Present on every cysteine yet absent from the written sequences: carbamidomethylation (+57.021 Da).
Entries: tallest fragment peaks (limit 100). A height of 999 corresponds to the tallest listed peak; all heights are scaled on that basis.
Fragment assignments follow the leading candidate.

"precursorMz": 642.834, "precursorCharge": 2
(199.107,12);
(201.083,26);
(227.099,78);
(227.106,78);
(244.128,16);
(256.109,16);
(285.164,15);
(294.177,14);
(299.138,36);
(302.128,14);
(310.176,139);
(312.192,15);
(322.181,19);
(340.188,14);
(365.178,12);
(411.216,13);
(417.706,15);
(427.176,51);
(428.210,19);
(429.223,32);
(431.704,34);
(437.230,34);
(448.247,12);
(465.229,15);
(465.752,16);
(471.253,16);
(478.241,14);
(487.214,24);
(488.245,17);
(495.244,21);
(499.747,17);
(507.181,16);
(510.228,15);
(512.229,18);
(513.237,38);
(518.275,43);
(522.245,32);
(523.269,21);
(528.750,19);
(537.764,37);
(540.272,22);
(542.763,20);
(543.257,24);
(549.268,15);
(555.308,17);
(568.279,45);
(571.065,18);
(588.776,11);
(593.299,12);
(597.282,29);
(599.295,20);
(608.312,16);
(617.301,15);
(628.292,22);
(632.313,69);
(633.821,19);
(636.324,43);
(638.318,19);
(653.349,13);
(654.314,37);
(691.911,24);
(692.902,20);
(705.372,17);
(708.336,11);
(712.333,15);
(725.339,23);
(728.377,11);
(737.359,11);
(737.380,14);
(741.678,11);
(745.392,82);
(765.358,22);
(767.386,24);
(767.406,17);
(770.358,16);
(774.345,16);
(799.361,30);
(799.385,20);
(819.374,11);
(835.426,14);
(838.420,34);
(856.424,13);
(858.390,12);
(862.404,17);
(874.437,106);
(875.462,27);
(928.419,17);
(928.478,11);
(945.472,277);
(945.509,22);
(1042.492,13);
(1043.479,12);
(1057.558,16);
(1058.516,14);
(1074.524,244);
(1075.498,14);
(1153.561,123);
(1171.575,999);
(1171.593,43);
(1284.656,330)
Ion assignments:
y2 +YK: 310.176
y4 +AH: 518.275
y5 +N: 632.313
y6 +L: 745.392
y7 +E: 874.437
y8 +A: 945.472
y9 +E: 1074.524
y9^2: 537.764
y10 +P: 1171.575
b3 +LPE: 340.188
b4 +A: 411.216
b5 +E: 540.272
b6 +L: 653.349
b7 +N: 767.386
b8 +A: 838.420
b9^2 +H: 488.245
y3-H2O: 429.223
y6-NH3: 728.377
y7-H2O: 856.424
y9-H2O^2: 528.750
y10-H2O: 1153.561
b3-H2O: 322.181
a3: 312.192
precursor-H2O^2: 633.821
precursor: 1284.656
int(AELN): 428.210
Call: LPEAELNAHYK
Posterior probability: 0.99
Calculated mass: 1283.6510 Da
Matched intensity: 63%
From protein: BetA-family choline dehydrogenase (CCNA_01706, A0A0H3C822)
Residues: 71-81
Taxon: Caulobacter vibrioides

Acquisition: Sample from Caulobacter vibrioides NA1000. Experimental condition: strain: NA1000; material: whole cells. Protease used: trypsin. Instrument = timsTOF Pro.